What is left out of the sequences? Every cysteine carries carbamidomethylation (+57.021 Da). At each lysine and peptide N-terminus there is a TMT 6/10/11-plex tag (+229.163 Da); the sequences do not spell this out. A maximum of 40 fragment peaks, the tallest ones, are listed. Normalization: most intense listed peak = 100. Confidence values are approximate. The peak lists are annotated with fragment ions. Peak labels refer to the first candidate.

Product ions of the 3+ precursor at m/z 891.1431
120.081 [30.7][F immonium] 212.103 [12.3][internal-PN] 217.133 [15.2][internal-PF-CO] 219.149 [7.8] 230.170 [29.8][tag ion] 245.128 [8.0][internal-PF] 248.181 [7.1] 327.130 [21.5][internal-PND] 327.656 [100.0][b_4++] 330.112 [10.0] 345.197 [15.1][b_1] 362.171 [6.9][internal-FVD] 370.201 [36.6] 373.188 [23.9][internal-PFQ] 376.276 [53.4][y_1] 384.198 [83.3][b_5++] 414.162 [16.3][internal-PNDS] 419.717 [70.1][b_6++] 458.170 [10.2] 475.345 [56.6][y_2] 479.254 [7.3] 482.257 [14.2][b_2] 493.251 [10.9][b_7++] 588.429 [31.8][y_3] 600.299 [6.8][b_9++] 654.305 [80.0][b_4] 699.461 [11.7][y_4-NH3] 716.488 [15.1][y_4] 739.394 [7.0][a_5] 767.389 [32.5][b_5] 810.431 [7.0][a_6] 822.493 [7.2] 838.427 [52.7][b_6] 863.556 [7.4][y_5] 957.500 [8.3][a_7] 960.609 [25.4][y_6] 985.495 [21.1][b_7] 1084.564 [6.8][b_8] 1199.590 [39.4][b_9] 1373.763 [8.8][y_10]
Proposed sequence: DHGDLAFVDVPNDSPFQIVK, probability 0.99
PTMs: only the fixed ones; Molecular formula: C116[13C]8H189N27[15N]2O36; Calculated monoisotopic mass: 2670.4059 Da; Backbone bonds with an ion: 15 of 19; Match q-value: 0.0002; From protein: Arginase-1 (Arg1, P07824); Location: 49-68; Organism: Rattus norvegicus; Stretches of unproven order: G3-D4, P11-S14

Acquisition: Taxon: Rattus norvegicus. Conditions of this sample: material: whole brain. For digestion, trypsin was used. For these measurements the instrument was Orbitrap Fusion and fragmentation was done by HCD.